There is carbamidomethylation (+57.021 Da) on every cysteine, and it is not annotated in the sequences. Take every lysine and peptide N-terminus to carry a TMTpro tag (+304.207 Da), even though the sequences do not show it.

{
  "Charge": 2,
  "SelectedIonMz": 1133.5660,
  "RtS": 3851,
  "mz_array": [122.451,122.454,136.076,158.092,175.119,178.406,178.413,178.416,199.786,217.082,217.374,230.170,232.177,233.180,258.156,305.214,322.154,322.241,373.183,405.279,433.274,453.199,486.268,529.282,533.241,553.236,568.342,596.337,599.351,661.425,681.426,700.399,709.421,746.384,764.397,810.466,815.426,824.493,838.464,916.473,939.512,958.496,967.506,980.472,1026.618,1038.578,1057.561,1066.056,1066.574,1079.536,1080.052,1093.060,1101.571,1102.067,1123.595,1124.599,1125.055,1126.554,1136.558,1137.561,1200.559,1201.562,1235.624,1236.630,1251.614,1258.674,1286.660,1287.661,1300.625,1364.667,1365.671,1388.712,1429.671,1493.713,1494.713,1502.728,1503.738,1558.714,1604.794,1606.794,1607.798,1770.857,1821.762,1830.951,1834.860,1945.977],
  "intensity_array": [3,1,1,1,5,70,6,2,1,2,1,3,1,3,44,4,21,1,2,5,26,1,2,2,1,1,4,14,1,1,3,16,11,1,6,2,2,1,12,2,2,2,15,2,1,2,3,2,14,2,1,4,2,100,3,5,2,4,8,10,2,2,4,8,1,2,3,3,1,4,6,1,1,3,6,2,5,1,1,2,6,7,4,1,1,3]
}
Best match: QYLEEVGYTDTILDM(+15.99)R
Conf.: 99%
Other candidates: none close
Theoretical neutral mass: 2265.1160 Da; Precursor error: +0.7 ppm; Intensity explained: 49%; Cleavages seen: 11 of 15; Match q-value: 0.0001; From protein: Striatin-4 (STRN4, Q9NRL3); Residues: 180-195; Neutral mass: 2265.117 Da; Order not shown by the fragments: T9-D10, T11-D14
Annotated peaks: imm Y 136.076; y1-NH3 158.092; y1 175.119; y2-CH4SO 258.156; whole tag 305.214; y2 322.154; y3-CH4SO 373.183; a1 405.279; b1 433.274; y4-CH4SO 486.268; y4-NH3 533.241; a2 568.342; b2 596.337; y5-CH4SO 599.351; a3 681.426; y6-CH4SO 700.399; b3 709.421; y6-H2O 746.384; y6 764.397; a4 810.466; y7-CH4SO 815.426; b4 838.464; y8-CH4SO 916.473; a5 939.512; b5 967.506; y8 980.472; a6 1038.578; b6 1066.574; y9-CH4SO 1079.536; p-CH4SO++ 1101.571; b7 1123.595; p-NH3++ 1125.055; y10-CH4SO 1136.558; y10-CH4SO 13C 1137.561; y10 1200.559; y10 13C 1201.562; y11-CH4SO 1235.624; b8 1286.660; b8 13C 1287.661; y12-CH4SO 1364.667; y13-CH4SO 1493.713; b10 1502.728; y14-CH4SO 1606.794

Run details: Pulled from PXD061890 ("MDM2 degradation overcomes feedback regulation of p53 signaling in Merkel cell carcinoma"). The sample under study is from Homo sapiens. Protease: trypsin. The mass spectrometer used was Orbitrap Fusion Lumos, with HCD as the fragmentation method.